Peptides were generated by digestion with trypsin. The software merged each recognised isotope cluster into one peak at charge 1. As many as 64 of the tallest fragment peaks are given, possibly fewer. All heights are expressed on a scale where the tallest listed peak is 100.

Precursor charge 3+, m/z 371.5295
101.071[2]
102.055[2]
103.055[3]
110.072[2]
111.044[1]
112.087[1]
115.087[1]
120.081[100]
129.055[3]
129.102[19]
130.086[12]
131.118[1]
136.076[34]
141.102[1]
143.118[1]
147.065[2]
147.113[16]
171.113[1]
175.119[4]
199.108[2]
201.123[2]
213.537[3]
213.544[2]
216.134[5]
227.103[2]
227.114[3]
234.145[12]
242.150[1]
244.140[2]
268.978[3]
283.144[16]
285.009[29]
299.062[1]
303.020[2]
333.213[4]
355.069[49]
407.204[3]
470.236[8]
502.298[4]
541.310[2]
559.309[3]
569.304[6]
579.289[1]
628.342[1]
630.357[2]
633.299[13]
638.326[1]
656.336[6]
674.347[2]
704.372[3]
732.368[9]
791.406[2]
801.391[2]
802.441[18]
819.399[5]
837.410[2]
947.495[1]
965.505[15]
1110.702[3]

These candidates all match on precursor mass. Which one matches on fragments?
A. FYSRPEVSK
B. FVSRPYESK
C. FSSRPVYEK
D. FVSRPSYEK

A, namely FYSRPEVSK. Matched ions (b and y): 6 for A, 3 for B, 3 for C and 3 for D.

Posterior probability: 0.99
Assignments: Imm-F (120.081), Imm-Y (136.076), y1-H2O (129.102), y7 (802.441), y1 (147.113), a2 (283.144), y8 (965.505), y1-NH3 (130.086), y2 (234.145), int(SRPE) (470.236), y2-H2O (216.134), y3 (333.213), y5 (559.309), int(YSR) (407.204), int(PE-CO) (199.108), int(SR) (244.140), Imm-E (102.055), int(PE) (227.103), Imm-R-NH3 (112.087), y8-H2O (947.495)